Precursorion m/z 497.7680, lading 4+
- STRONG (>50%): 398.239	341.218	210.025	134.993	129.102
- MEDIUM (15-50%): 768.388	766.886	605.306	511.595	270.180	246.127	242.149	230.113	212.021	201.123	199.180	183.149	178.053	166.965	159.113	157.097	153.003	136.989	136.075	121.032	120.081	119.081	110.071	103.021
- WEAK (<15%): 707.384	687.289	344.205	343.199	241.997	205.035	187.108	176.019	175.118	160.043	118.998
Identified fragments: 175.118 y1; 230.113 b2; 343.199 b3; 511.595 y14+++; 605.306 y5; 766.886 y14++
Interpretation: TQLIPSSKDGDLKDMLAR - 90%
PTMs: none
Precursor error: +1.0 ppm
Explained intensity: 11%
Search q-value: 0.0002
Observed mass: 1987.043 Da
Stretches of unproven order: T1-Q2, P5-K13, D14-A17

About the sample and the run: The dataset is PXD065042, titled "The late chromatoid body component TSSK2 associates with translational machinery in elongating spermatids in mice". Taxonomy: Mus musculus. Sample details: strain: C57BL/6; material: testis lysate; treatment: anti-TSSK2 immunoprecipitation; extract: co-immunoprecipitation on Protein G beads. The digesting enzyme was trypsin. MS/MS on Q Exactive HF, fragmentation by HCD.